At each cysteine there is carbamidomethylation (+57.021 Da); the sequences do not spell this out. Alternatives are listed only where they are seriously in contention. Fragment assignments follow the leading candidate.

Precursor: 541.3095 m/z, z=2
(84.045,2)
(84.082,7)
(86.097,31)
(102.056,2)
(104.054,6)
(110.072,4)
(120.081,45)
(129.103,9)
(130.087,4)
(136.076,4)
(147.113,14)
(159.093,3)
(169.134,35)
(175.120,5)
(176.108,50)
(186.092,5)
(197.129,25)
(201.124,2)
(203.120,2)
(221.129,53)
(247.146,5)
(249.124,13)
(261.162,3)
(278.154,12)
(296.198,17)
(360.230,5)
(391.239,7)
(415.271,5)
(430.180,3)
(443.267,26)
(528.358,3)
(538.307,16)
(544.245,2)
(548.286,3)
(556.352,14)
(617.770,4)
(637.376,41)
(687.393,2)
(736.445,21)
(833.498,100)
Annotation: 833.50 y7 | 221.13 a2 | 120.08 F immonium | 637.38 y5 | 169.13 int. PV-CO | 86.10 L/I immonium | 443.27 int. PVVF | 197.13 int. PV | 736.45 y6 | 296.20 int. PVV | 538.31 y4 | 556.35 int. PVVFI | 147.11 y1 | 249.12 b2 | 278.15 y2 | 129.10 y1-H2O | 391.24 y3 | 84.08 K-NH3 immonium | 104.05 M immonium | 360.23 int. VFI | 247.15 int. VF | 130.09 y1-NH3 | 261.16 int. FI | 687.39 int. PVVFIM
First choice: FTPVVFIMK (0.99)
Mods: none; Formula: C54H84N10O11S; Precursor error: +0.3 ppm; Matched intensity: 84%; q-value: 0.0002; Neutral mass: 1080.604 Da; Order not fixed by the main ion series: F1-T2

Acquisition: Derived from Enterobacter cloacae. Experimental condition: strain: ATCC 23355; material: cell lysate; extract: streptavidin enrichment of click-labelled proteins. The proteins had been digested by trypsin. The measurements were made on Q Exactive Plus. Fragment peaks have been charge-reduced to 1+ wherever their charge could be determined.